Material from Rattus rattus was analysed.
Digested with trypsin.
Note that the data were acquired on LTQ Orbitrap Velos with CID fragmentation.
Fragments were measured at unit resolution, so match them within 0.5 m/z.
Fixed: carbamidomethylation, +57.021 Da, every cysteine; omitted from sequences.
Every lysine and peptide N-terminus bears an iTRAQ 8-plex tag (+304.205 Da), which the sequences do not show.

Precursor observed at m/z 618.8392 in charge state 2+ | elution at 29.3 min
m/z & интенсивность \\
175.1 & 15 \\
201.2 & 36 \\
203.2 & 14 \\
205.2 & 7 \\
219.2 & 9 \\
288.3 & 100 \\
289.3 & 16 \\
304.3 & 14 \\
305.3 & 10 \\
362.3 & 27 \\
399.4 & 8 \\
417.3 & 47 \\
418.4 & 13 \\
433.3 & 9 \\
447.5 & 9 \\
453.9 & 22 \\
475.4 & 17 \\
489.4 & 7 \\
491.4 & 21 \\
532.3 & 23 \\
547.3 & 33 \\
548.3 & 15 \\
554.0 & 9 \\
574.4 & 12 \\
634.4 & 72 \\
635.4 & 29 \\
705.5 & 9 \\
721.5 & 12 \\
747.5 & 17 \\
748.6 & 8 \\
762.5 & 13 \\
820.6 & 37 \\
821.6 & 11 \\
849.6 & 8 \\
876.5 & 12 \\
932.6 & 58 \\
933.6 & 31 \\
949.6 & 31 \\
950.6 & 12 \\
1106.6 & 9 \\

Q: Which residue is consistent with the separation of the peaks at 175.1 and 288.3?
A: Spacing 113.2 -> leucine or isoleucine (L/I), residue mass 113.1.

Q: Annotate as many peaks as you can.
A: y1 (175.1), y2 (288.3), y3 (417.3), y4 (532.3), y6 (762.5), b1 (362.3), b2 (475.4), b4 (705.5), b5 (820.6), b6 (949.6), y3-H2O (399.4), a2 (447.5), y3 13C (418.4), b5 13C (821.6), b6 13C (950.6)

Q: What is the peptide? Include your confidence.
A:
* GLTEDEIR - 99%

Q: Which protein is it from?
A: Atypical kinase COQ8B, mitochondrial (Coq8b, Q6AY19, Rattus norvegicus), residues 54 to 61.

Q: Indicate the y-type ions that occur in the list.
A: y1, y2, y3, y4 and y6.

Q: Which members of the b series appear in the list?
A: b1, b2, b4, b5 and b6.

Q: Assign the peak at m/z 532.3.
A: The ion y4 accounts for m/z 532.3: the last 4 residues (DEIR), charge 1+.